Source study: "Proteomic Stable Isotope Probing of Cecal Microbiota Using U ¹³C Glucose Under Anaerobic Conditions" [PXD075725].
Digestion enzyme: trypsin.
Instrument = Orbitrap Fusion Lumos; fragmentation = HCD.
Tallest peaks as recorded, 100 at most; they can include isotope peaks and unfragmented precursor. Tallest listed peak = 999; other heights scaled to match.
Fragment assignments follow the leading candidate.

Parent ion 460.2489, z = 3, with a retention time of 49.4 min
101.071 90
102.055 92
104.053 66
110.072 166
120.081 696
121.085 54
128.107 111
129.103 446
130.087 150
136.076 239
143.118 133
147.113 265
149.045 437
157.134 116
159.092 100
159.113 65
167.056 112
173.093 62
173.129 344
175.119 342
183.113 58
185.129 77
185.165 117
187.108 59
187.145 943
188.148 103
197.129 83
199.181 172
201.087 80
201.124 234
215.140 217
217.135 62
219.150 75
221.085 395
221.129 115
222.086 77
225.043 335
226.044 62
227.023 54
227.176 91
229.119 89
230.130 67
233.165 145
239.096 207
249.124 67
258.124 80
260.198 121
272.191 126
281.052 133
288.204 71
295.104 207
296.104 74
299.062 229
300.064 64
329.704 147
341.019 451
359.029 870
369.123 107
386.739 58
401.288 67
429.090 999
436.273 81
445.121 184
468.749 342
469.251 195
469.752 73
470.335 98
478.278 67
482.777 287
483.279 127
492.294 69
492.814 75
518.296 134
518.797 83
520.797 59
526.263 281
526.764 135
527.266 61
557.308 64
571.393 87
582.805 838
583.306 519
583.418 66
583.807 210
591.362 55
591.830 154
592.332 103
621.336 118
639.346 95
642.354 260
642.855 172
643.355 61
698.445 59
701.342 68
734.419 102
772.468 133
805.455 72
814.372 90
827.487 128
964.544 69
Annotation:
| m/z | ion |
|---|---|
| 175.12 | y1 |
| 272.19 | y4 2+ |
| 329.70 | y5 2+ |
| 468.75 | y7 2+ |
| 526.26 | y8 2+ |
| 582.81 | y9 2+ |
| 639.35 | y10 2+ |
| 215.14 | b2 |
| 197.13 | b2-H2O |
| 187.15 | a2 |
| 136.08 | immonium Y |
| 188.15 | a2 M+1 |
| 469.25 | y7 2+ M+1 |
| 469.75 | y7 2+ M+2 |
| 526.76 | y8 2+ M+1 |
| 527.27 | y8 2+ M+2 |
| 583.31 | y9 2+ M+1 |
| 583.81 | y9 2+ M+2 |
Match: TLLDYDDVLRR
Match confidence: 99%
Monoisotopic mass: 1377.7252 Da
Precursor mass error: -0.3 ppm
Matched intensity: 28%
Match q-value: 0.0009
Neutral mass: 1377.725 Da
Stretches of unproven order: Y5-D6, V8-R10